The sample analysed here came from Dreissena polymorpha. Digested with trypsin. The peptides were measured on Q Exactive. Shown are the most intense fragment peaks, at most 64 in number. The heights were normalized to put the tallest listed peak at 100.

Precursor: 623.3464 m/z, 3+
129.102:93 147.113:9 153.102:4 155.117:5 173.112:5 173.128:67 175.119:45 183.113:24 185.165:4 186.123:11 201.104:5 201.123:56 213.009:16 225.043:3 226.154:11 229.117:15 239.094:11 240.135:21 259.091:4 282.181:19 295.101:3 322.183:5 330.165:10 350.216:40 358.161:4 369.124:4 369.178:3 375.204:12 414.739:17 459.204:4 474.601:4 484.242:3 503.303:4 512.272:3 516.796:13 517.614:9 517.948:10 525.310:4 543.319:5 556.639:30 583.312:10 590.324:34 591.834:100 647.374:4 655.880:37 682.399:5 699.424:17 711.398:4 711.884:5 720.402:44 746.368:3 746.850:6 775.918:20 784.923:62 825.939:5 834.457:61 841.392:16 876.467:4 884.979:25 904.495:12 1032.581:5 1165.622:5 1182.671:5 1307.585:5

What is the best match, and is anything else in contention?
VTVEEKPKEEPVATRR [99%]

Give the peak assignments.
175.119 is y1 | 503.303 is y4 | 699.424 is y6 | 350.216 is y6++ | 414.739 is y7++ | 591.834 is y10++ | 655.880 is y11++ | 720.402 is y12++ | 784.923 is y13++ | 834.457 is y14++ | 556.639 is y14+++ | 884.979 is y15++ | 590.324 is y15+++ | 201.123 is b2 | 682.399 is y6-NH3 | 1165.622 is y10-NH3 | 711.398 is y12-H2O++ | 711.884 is y12-NH3++ | 775.918 is y13-H2O++ | 825.939 is y14-NH3++ | 876.467 is y15-NH3++ | 183.113 is b2-H2O | 282.181 is b3-H2O | 512.272 is b9-NH3++ | 173.128 is a2 | 226.154 is internal KP | 229.117 is internal VE | 259.091 is internal EE | 330.165 is internal TVE | 358.161 is internal VEE | 484.242 is internal EEKP | 525.310 is internal PVATR